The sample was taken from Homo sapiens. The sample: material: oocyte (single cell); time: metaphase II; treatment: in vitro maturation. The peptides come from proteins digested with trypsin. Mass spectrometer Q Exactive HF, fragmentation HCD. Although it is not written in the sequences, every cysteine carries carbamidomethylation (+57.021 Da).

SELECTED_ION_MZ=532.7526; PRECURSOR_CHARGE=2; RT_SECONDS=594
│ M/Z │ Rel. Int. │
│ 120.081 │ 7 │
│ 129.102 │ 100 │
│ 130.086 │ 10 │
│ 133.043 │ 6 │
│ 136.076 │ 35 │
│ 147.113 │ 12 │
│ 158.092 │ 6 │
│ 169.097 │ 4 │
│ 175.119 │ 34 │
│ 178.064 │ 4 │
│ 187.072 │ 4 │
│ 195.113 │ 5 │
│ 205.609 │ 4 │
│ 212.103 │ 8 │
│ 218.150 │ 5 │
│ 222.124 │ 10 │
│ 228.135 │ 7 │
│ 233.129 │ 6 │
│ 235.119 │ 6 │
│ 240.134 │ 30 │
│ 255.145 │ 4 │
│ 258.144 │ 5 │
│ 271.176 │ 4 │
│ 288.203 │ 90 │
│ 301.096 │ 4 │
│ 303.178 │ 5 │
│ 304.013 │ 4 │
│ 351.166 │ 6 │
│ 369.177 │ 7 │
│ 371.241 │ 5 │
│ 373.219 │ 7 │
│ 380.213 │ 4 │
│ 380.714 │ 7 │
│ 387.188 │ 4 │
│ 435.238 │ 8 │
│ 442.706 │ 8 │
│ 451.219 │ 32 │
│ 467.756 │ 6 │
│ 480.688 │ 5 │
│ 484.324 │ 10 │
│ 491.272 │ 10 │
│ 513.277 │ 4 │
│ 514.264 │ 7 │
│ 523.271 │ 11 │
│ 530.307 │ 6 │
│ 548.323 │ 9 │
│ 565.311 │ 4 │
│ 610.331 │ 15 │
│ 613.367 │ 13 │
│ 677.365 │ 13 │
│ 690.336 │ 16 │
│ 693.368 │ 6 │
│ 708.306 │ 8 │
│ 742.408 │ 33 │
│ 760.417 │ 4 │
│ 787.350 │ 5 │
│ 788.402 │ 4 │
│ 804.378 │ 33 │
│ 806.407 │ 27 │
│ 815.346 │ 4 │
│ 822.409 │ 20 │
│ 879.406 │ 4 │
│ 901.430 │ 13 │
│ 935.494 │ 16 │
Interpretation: YPNCNIQR
How sure: 99%
Next best: none in contention
Mods: only the fixed ones
Formula: C44H69N15O14S
Theoretical neutral mass: 1063.4869 Da
Precursor mass error: +3.5 ppm
Bond coverage: 6 of 7
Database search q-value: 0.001
Neutral mass: 1063.491 Da
Stretches of unproven order: N5-I6
Matched peaks:
imm(C(cam))	133.043
imm(Y)	136.076
y1-17	158.092
y1	175.119
a2	233.129
y2	303.178
y7-17^2	442.706
y7^2	451.219
y4-17	513.277
y4	530.307
y5	690.336
y6-17	787.350
y6	804.378
y7	901.430